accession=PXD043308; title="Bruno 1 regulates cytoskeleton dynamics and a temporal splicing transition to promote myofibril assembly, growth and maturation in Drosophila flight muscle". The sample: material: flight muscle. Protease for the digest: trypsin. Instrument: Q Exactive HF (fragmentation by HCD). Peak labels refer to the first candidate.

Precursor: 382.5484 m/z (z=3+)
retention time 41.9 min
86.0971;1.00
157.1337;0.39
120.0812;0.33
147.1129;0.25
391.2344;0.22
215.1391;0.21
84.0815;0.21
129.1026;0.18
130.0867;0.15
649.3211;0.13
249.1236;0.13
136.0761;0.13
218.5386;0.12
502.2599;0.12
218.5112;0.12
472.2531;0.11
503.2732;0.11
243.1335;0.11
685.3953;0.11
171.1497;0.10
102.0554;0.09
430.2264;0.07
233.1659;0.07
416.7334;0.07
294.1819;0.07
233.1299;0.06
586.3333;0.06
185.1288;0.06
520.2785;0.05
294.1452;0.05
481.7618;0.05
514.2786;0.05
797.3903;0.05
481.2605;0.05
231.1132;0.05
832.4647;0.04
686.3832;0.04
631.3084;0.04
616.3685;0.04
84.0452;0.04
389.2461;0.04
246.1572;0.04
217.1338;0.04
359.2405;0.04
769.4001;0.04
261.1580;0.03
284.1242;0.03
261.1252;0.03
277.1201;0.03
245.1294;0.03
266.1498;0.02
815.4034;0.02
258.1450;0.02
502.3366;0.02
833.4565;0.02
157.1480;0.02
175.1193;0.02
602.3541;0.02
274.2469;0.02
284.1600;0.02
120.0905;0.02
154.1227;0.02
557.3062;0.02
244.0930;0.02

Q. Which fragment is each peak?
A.
imm E-H2O	84.0452
imm K-NH3	84.0815
imm L/I	86.0971
imm E	102.0554
imm F	120.0812
y1-H2O	129.1026
y1-NH3	130.0867
y1	147.1129
a2	157.1337
b2	185.1288
int. IE-CO	215.1391
int. IE	243.1335
int. EF-CO	249.1236
y2-H2O	258.1450
int. EF	277.1201
int. PGE	284.1242
y7^2	416.7334
y4	430.2264
y8-H2O^2	472.2531
y8^2	481.2605
y8^2 M+1	481.7618
y5	586.3333
y6	685.3953
y7	832.4647

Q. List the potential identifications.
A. AIEFVRPGEK
Probability correct: 0.99

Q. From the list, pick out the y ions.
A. y1, y4, y5, y6, y7 and y8.

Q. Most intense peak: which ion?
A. Peak m/z 86.0971 -> imm L/I: the immonium ion of leucine or isoleucine.